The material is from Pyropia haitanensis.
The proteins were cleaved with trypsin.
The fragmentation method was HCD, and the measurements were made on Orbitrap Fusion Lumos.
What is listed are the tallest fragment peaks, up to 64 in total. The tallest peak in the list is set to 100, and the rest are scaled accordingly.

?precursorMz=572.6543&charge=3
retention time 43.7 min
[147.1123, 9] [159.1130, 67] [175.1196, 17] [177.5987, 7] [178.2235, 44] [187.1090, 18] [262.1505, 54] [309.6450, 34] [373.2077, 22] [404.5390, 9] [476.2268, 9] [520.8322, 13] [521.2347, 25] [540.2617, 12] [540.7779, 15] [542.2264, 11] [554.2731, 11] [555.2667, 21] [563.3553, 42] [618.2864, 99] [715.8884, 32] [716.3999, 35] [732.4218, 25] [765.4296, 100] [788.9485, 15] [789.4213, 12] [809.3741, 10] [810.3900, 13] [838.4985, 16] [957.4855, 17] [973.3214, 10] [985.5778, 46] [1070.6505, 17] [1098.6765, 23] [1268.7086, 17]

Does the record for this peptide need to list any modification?
No, none to report.

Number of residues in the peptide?
Number of residues: 16.

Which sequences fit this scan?
SVVSLRPVFLPGSDSR (99%)

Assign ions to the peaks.
m/z 175.1196: y1
m/z 262.1505: y2
m/z 521.2347: y5
m/z 618.2864: y6
m/z 309.6450: y6²⁺
m/z 715.8884: y13²⁺
m/z 765.4296: y14²⁺
m/z 187.1090: b2
m/z 373.2077: b4
m/z 838.4985: b8
m/z 985.5778: b9
m/z 1098.6765: b10
m/z 159.1130: a2

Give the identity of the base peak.
Assignment for m/z 765.4296: y14²⁺, i.e. the last 14 residues (VSLRPVFLPGSDSR), charge 2+.

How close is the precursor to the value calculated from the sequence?
The error is +2.6 ppm relative to the theoretical m/z of 572.6528.